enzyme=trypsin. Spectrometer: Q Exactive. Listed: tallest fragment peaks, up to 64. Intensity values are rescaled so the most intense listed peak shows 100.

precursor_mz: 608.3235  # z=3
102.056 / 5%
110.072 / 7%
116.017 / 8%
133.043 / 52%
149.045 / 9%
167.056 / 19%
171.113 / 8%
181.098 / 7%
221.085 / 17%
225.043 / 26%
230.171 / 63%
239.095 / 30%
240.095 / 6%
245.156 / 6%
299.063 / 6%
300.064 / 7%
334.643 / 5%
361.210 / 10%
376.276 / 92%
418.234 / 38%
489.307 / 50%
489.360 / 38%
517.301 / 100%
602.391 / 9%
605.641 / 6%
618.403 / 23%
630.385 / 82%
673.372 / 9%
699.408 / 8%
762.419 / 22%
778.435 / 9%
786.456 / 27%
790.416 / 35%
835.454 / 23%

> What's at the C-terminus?
Lysine [K].

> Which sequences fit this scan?
(tmt)-MGVLC(cam)PTGC(cam)ELK(tmt)
Assignment confidence: 0.99

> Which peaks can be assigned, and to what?
102.056: imm. E, 133.043: imm. C(cam), 230.171: whole tag, 361.210: b1, 376.276: y1, 418.234: b2, 489.307: a3, 489.360: y2, 517.301: b3, 602.391: a4, 618.403: y3, 630.385: b4, 762.419: a5, 778.435: y4, 790.416: b5, 835.454: y5